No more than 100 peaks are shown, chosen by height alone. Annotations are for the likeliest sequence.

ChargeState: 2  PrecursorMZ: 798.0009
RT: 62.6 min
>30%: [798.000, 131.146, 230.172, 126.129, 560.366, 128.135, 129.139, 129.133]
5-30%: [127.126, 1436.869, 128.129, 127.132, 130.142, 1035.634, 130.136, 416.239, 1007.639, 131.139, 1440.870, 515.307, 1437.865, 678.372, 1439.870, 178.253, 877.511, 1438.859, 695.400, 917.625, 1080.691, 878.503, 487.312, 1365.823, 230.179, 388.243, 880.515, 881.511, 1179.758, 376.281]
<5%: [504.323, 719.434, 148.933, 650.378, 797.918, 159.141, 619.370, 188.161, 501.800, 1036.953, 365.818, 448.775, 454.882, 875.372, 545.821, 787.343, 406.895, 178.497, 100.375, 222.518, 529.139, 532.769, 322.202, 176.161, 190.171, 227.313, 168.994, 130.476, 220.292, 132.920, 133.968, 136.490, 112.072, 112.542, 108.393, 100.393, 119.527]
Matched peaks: y1 +K[+229.1629] at 376.281, y3 +PS at 560.366, y4 +K[+229.1629] at 917.625, y5 +Y at 1080.691, y6 +V at 1179.758, b2 +[+229.1629]-GE at 416.239, b3 +V at 515.307, b4 +Y at 678.372, b5 +K[+229.1629] at 1035.634, a2 at 388.243, a3 at 487.312, a4 at 650.378, a5 at 1007.639, precursor^2 at 798.000, intact tag at 230.172, tag reporter at 126.129, tag reporter at 127.126, tag reporter at 127.132, tag reporter at 128.129, tag reporter at 128.135, tag reporter at 129.133, tag reporter at 129.139, tag reporter at 130.136, tag reporter at 130.142, tag reporter at 131.139, tag reporter at 131.146
Leading candidate: [+229.1629]-GEVYK[+229.1629]PSK[+229.1629] [high, 95%]
Elemental formula: C65[13C]12H126N13[15N]3O19 | Monoisotopic mass: 1593.9699 Da | Mass error: +10.9 ppm | Matched intensity: 74% | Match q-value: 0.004 | Source protein: DUF4317 family protein (Dhaf_2494, B8FUA8) | Observed mass: 1593.987 Da

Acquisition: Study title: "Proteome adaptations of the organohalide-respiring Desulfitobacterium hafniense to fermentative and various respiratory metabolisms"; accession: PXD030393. The sample is from Desulfitobacterium hafniense DCB-2. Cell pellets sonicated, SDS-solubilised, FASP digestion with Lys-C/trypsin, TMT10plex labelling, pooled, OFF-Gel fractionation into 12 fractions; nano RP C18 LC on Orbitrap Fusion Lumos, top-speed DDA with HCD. Experimental condition: strain: DCB-2; material: cells; extract: OFF-Gel peptide fraction; fraction: 11. The protein sample was treated with trypsin for digestion. Fragmentation was carried out by HCD, with Orbitrap Fusion Lumos as the instrument.